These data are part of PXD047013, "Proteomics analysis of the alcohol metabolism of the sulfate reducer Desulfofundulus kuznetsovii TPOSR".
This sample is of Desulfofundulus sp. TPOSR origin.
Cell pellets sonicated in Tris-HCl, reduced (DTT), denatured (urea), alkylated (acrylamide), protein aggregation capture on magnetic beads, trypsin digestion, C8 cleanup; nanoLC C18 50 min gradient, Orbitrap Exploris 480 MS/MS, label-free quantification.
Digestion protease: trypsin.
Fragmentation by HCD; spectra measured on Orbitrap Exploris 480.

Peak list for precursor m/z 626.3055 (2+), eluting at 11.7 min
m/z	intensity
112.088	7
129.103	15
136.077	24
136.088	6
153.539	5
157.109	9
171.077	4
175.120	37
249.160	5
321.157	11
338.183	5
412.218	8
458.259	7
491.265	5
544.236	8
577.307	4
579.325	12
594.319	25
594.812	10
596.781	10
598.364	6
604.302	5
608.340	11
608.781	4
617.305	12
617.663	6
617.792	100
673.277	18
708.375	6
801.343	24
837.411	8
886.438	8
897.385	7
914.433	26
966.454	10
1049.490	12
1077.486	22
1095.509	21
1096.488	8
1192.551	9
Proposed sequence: REEEEQLYR - almost certain, 99%
Calculated mass: 1250.5891 Da; Precursor error: +5.8 ppm; Explained intensity: 70%; Termini: one end was not made by the enzyme; Order not fixed by the main ion series: none
Ion assignments: 112.088 imm R-NH3, 136.077 imm Y, 157.109 y1-H2O, 175.120 y1, 321.157 y2-NH3, 338.183 y2, 544.236 b4, 579.325 y4, 617.305 parent-H2O^2+, 617.792 parent-NH3^2+, 673.277 b5, 708.375 y5, 801.343 b6, 837.411 y6, 897.385 b7-NH3, 914.433 b7, 966.454 y7, 1049.490 a8, 1077.486 b8, 1095.509 y8